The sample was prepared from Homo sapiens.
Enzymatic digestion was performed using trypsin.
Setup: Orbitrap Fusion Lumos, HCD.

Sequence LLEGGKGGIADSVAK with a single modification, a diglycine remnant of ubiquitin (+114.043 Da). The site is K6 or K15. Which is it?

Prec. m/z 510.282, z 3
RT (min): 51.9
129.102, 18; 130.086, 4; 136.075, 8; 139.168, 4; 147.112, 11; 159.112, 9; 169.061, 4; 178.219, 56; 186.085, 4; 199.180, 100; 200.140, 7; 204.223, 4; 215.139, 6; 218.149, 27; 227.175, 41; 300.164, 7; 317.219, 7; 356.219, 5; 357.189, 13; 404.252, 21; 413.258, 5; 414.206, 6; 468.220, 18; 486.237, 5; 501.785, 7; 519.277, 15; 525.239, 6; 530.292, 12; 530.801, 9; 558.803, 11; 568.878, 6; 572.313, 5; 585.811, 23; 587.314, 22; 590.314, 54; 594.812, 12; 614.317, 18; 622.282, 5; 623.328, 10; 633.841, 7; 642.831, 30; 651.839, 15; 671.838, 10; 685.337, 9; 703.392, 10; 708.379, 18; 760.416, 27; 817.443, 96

The site is K6, and the peptide is written LLEGGK[GG]GGIADSVAK. Modification at K6 explains y2 at 218.149, y4 at 404.252 and y8 at 760.416; modification at K15 does not.

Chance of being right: 0.99
Marked peaks: 199.180 a2; 817.443 y9; 590.314 y6; 227.175 b2; 642.831 y13-H2O^2; 218.149 y2; 760.416 y8; 587.314 y12^2; 404.252 y4; 129.102 y1-H2O; 708.379 y14^2; 519.277 y5; 651.839 y13^2; 357.189 int. GGK[GG]; 530.292 y10^2; 558.803 y11^2; 147.112 y1; 703.392 y7; 159.112 y3^2; 317.219 y3; 300.164 int. GK[GG]; 200.140 y2-H2O; 414.206 int. GGK[GG]G; 356.219 b3; 130.086 y1-NH3